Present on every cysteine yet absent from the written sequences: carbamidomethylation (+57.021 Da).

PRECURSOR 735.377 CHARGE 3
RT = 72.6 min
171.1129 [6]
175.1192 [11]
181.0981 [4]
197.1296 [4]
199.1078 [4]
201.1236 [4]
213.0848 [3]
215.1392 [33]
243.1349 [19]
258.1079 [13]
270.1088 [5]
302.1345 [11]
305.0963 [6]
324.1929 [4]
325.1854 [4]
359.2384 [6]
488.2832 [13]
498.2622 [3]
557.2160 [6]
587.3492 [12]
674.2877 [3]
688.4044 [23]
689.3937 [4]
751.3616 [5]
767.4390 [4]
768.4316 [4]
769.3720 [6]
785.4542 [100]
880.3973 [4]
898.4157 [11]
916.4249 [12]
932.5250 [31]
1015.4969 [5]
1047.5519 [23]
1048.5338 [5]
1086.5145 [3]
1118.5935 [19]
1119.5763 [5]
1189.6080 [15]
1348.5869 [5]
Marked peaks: -
Likeliest peptide: no reliable match

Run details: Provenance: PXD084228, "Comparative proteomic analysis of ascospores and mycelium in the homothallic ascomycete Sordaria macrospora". In terms of species, the sample is from Sordaria macrospora. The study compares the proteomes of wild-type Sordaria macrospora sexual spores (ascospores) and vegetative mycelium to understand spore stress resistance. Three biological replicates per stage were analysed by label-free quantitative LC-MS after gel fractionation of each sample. Recorded for this sample: genotype: wild type; medium: SWG medium. The peptides come from proteins digested with trypsin. Run on Q Exactive HF, fragmented with HCD.